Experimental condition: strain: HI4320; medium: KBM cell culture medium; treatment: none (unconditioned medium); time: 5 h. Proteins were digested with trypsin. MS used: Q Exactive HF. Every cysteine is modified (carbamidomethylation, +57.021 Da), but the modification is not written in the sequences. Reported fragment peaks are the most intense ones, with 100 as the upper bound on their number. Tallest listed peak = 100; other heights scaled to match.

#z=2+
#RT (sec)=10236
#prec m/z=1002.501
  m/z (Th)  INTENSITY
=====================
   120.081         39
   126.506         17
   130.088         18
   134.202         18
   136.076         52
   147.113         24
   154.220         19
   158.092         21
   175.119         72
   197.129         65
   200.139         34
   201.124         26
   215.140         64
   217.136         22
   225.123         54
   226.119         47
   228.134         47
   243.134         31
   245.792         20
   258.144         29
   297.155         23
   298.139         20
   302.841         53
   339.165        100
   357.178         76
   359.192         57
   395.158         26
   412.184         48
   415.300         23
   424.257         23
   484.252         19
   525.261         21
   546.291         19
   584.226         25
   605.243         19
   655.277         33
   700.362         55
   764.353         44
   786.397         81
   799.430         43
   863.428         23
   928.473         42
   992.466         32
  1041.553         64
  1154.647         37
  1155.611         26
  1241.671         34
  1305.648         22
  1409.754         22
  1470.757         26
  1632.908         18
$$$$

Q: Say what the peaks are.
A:
* 339.165 = b3-H2O
* 357.178 = b3
* 175.119 = y1
* 215.140 = a2
* 1041.553 = y9-CH4SO
* 700.362 = y6-CH4SO
* 225.123 = b2-H2O
* 764.353 = y6
* 799.430 = y7-CH4SO
* 928.473 = y8-CH4SO
* 1154.647 = y10-CH4SO
* 1241.671 = y11-CH4SO
* 992.466 = y8
* 243.134 = b2
* 863.428 = y7
* 1305.648 = y11
* 158.092 = y1-NH3
* 546.291 = y4

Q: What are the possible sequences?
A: ELNLNDSLLEVAM(+15.99)ELER (prob. 99%)